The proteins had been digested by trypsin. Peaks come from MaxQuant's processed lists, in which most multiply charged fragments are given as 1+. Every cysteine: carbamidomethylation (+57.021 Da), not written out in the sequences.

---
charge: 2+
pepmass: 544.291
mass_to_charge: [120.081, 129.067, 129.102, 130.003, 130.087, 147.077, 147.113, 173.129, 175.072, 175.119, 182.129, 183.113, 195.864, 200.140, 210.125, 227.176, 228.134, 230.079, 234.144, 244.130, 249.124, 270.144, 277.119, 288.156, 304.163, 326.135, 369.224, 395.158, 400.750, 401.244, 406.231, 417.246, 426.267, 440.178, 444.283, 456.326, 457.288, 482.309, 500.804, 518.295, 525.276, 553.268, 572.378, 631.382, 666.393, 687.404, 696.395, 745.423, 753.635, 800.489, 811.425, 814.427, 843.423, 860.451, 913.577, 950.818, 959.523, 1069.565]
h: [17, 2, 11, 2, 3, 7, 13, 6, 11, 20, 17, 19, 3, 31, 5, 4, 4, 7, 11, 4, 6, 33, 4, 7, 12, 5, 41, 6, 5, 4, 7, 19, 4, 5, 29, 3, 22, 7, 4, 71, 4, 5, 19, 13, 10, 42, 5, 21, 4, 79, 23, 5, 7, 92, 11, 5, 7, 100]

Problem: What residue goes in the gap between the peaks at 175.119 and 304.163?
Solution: The distance between the peaks is 129.044, which fits the residue mass of glutamate (E), 129.043.

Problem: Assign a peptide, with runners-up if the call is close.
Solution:
  QVDNITIER 0.99

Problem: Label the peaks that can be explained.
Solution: 175.119 is y1; 200.140 is a2; 210.125 is b2-H2O; 228.134 is b2; 304.163 is y2; 326.135 is b3-NH3; 417.246 is y3; 440.178 is b4-NH3; 518.295 is y4; 553.268 is b5-NH3; 631.382 is y5; 745.423 is y6; 843.423 is y7-NH3; 860.451 is y7; 959.523 is y8

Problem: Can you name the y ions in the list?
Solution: y1, y2, y3, y4, y5, y6, y7 and y8.

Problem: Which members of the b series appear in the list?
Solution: b2.

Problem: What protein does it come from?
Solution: Titin isoform X2 (LOC118265809, A0A9R0EWM4, Spodoptera frugiperda), residues 3123 to 3131 (other genes whose proteins hold it: 2).